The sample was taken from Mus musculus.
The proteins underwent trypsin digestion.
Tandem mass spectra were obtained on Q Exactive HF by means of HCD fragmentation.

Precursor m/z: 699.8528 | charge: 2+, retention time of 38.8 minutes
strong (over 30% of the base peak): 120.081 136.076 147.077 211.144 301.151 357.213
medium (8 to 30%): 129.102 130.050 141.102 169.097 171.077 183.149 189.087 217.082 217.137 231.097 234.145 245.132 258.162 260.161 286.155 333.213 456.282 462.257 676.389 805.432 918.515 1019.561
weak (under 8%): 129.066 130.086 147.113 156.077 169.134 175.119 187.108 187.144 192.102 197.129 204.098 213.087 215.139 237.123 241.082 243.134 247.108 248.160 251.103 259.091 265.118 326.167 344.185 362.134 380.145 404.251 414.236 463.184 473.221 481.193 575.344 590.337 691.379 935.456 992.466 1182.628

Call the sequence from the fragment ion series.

Precursor record: m/z 699.8528 | charge 2+ | neutral mass 1397.691 Da.

Stepping through the y ions from the C-terminus, beginning from water plus a proton (19.018):
y1 147.113: +128.095 = K
y2 234.145: +87.032 = S
y3 333.213: +99.068 = V
y4 462.257: +129.044 = E
y5 575.344: +113.087 = L/I
y6 676.389: +101.045 = T
y7 805.432: +129.043 = E
y8 918.515: +113.083 = L/I
y9 1019.561: +101.046 = T
y10 1182.628: +163.067 = Y
MH+ exceeds the last y ion by 216.07, corresponding to possibly D + T, or E + S (order not shown)

b ladder (N-terminus first), start = proton (1.007):
b2 217.082: +216.075 = possibly C + L/I, or D + T, or E + S (order not shown)
b3 380.145: +163.063 = Y
b4 481.193: +101.048 = T

Reading, N- to C-terminus: (216.075 Da)YTLETLEVSK (unresolved stretches are given as masses). Read L as L or I.

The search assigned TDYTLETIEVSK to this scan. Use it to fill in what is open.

Gap 216.075 -> TD (216.075)
Peptide mass: 1397.693 Da (calculated).

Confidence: 99%
Ions assigned: y1-H2O 129.102, y1-NH3 130.086, Y immonium 136.076, y1 147.113, a2 189.087, b2 217.082, y2 234.145, y3 333.213, int(TLE) 344.185, b3-H2O 362.134, b3 380.145, y4 462.257, b4-H2O 463.184, int(ETIE) 473.221, b4 481.193, y5 575.344, y6 676.389, y7 805.432, y8 918.515, y9 1019.561, y10 1182.628